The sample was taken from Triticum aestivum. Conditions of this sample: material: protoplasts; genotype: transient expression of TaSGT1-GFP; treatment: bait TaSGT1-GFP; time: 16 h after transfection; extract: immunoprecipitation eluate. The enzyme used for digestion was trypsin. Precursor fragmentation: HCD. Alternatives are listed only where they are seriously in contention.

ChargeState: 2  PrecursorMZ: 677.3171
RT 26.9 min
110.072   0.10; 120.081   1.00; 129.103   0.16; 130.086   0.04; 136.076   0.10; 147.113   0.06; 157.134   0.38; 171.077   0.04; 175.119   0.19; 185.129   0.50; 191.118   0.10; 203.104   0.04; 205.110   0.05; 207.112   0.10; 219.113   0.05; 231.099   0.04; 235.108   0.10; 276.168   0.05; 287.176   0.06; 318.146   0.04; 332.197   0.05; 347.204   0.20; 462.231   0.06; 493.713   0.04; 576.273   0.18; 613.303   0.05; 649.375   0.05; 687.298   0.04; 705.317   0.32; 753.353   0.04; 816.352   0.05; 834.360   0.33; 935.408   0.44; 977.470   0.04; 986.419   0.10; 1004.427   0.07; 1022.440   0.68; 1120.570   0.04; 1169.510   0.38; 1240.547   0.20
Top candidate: IAFSTEENDATR (confidence 0.99)
Modifications: none
Formula: C56H88N16O23
Calculated mass: 1352.6208 Da
Precursor error: -0.9 ppm
Intensity explained: 84%
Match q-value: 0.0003
Observed mass: 1352.620 Da
Residues the ladder does not order: none
Peak assignments:
- F immonium, 120.081
- a2, 157.134
- y1, 175.119
- b2, 185.129
- internal AF-CO, 191.118
- internal TE-CO, 203.104
- internal FS-CO, 207.112
- internal AF, 219.113
- internal TE, 231.099
- internal FS, 235.108
- y2, 276.168
- b3, 332.197
- y3, 347.204
- y4, 462.231
- y5, 576.273
- y6, 705.317
- y7-H2O, 816.352
- y7, 834.360
- y8, 935.408
- y9-H2O, 1004.427
- y9, 1022.440
- y10, 1169.510
- y11, 1240.547